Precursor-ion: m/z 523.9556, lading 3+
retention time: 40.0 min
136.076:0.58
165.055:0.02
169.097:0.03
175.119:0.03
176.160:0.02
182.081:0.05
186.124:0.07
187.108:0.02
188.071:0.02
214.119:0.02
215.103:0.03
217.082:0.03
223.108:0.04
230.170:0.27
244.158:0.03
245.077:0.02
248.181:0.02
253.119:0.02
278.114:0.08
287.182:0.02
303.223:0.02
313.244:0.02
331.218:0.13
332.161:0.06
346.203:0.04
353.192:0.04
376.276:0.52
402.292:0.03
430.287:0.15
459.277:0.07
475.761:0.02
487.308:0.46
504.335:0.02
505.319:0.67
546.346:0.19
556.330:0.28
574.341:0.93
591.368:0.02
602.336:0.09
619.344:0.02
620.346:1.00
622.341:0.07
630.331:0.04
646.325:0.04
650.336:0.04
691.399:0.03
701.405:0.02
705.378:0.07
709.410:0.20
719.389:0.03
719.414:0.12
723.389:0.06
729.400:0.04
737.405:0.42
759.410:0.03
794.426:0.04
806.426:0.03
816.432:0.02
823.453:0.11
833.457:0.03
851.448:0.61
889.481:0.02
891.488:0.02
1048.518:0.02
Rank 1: [TMT6plex]-TVGSYNVDEK[TMT6plex]
ID confidence: 0.99
PTMs: a TMT 6/10/11-plex tag on the N-terminus and a TMT 6/10/11-plex tag on K10
Chemical formula: C63[13C]8H114N14[15N]2O23
Precursor mass error: -0.1 ppm
Share of listed intensity explained: 87%
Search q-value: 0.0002
Protein match: UV excision repair protein RAD23 (Rad23, Q9XZE0)
Position in protein: 57-66
Species: Drosophila melanogaster
Residues the ladder does not order: none
Peaks accounted for: 376.28 is y1; 505.32 is y2; 620.35 is y3; 719.41 is y4; 833.46 is y5; 331.22 is b1; 430.29 is b2; 487.31 is b3; 574.34 is b4; 737.41 is b5; 851.45 is b6; 244.16 is y2-H2O++; 602.34 is y3-H2O; 701.41 is y4-H2O; 816.43 is y5-NH3; 556.33 is b4-H2O; 719.39 is b5-H2O; 1048.52 is b8-NH3; 303.22 is a1; 402.29 is a2; 546.35 is a4; 709.41 is a5; 823.45 is a6; 186.12 is int NV-CO; 187.11 is int VD-CO; 214.12 is int NV; 215.10 is int VD; 217.08 is int DE-CO; 245.08 is int DE; 278.11 is int YN; 136.08 is immonium Y; 230.17 is intact tag

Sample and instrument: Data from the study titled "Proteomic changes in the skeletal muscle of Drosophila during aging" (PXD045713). The sample was obtained from Drosophila melanogaster. The sample: run type: fraction series; strain: w1118; material: thorax (skeletal muscle), male; mixed conditions: age 1 week and 8 weeks; fraction: 12. The digestion used trypsin. MS instrument: Orbitrap Fusion | fragmentation: HCD.